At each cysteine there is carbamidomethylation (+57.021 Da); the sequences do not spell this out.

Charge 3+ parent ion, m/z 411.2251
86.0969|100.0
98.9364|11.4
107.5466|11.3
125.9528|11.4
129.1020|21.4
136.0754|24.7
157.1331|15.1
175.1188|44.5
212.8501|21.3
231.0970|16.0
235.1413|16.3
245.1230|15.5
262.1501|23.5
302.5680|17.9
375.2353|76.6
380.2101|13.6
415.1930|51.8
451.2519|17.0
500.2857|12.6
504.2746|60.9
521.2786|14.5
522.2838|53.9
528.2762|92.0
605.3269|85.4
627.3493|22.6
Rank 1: EREIVTEISR - near certain
Modifications: none; Formula: C51H90N16O19; Bond coverage: 7 of 9; Precursor neutral mass: 1230.653 Da; Stretches of unproven order: E1-E3
Peak assignments: 86.0969 (Imm-L/I), 175.1188 (y1), 231.0970 (internal-TE), 245.1230 (y2-NH3), 262.1501 (y2), 375.2353 (y3), 415.1930 (b3), 500.2857 (a4), 504.2746 (y4), 528.2762 (b4), 605.3269 (y5), 627.3493 (b5)

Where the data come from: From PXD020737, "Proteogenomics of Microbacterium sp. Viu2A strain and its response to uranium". The origin of the sample is Microbacterium sp. Enzymatic digestion was performed using trypsin. Data were collected on Q Exactive HF.